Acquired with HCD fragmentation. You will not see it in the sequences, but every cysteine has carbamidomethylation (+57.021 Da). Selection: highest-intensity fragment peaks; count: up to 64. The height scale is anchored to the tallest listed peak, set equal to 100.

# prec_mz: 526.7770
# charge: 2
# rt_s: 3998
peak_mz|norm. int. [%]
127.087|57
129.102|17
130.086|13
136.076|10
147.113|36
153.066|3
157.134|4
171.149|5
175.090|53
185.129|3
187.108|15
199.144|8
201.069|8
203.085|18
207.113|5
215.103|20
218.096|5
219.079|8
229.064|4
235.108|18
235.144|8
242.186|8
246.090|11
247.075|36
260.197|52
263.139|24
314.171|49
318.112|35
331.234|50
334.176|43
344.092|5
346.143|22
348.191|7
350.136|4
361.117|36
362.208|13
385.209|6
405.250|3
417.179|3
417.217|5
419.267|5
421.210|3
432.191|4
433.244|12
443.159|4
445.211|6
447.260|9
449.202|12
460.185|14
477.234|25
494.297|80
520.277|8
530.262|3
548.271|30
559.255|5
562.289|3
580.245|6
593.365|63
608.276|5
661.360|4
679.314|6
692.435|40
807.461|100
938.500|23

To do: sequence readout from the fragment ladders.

The 2+ precursor at m/z 526.7770 corresponds to a neutral mass of 1051.539 Da.

y ions, from the C-terminus, starting at water plus a proton (19.018):
y1 147.113: +128.095 = K
y2 260.197: +113.084 = L/I
y3 331.234: +71.037 = A
y4 494.297: +163.063 = Y
y5 593.365: +99.068 = V
y6 692.435: +99.070 = V
y7 807.461: +115.026 = D
y8 938.500: +131.039 = M
MH+ - last y ion: 114.05 = tentatively N, or G + G

The b ions, taken from the N-terminus, build up from a proton (1.007):
b2 246.090: +245.083 = possibly M + N
b3 361.117: +115.027 = D
b4 460.185: +99.068 = V
b5 559.255: +99.070 = V

Partial sequence: <gap 114.05>MDVVYALK. Read L as L or I.

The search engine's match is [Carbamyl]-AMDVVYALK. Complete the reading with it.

The gap of 114.05 is [Carbamyl]-A, calculated 114.043.
Total: 1051.537 Da calculated, 1051.539 Da from the precursor.

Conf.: 99%
Assigned peaks: y(1)-H2O = 129.102, y(1)-NH3 = 130.086, immonium Y = 136.076, y(1) = 147.113, int(AL-CO) = 157.134, int(VV-CO) = 171.149, int(AL) = 185.129, int(DV-CO) = 187.108, int(VV) = 199.144, int(YA-CO) = 207.113, int(DV) = 215.103, a(2) = 218.096, int(MD-CO) = 219.079, int(YA) = 235.108, int(VY-CO) = 235.144, y(2)-H2O = 242.186, b(2) = 246.090, int(MD) = 247.075, y(2) = 260.197, int(VY) = 263.139, int(DVV) = 314.171, y(3) = 331.234, int(VYA) = 334.176, int(MDV) = 346.143, int(YAL) = 348.191, b(3) = 361.117, int(VVY) = 362.208, a(4) = 432.191, int(VVYA) = 433.244, int(MDVV) = 445.211, int(VYAL) = 447.260, b(4) = 460.185, int(DVVY) = 477.234, y(4) = 494.297, b(5) = 559.255, y(5) = 593.365, y(6) = 692.435, y(7) = 807.461, y(8) = 938.500